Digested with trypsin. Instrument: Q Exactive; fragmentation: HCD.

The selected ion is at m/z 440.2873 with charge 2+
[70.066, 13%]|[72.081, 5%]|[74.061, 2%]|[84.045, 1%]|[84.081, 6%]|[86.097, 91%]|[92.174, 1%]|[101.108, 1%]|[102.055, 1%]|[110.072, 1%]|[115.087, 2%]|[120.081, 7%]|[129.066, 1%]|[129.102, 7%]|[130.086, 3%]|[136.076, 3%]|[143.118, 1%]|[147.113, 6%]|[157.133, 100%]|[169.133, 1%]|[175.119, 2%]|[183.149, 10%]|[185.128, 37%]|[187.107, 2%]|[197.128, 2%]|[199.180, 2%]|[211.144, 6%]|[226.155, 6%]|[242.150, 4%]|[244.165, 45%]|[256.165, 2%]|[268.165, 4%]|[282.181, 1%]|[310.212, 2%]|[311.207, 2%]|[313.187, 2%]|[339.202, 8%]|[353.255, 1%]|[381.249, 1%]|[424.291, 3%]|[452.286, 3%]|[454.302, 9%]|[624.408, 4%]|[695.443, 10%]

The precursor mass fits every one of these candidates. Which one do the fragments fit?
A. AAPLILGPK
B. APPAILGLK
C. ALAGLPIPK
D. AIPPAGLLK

Final answer: C, ALAGLPIPK. Matched b and y ions: 2 for A, 1 for B, 8 for C and 4 for D.

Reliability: 0.99
Peak annotations:
* 70.07 = imm. P
* 84.08 = imm. K-17
* 86.10 = imm. L/I
* 101.11 = imm. K
* 129.07 = internal AG
* 129.10 = y1-18
* 130.09 = y1-17
* 147.11 = y1
* 157.13 = a2
* 183.15 = internal LP-28
* 185.13 = b2
* 211.14 = internal LP
* 226.16 = y2-18
* 242.15 = internal LAG
* 244.17 = y2
* 256.17 = b3
* 268.17 = internal GLP
* 313.19 = b4
* 339.20 = internal AGLP
* 381.25 = internal GLPI
* 454.30 = y4
* 624.41 = y6
* 695.44 = y7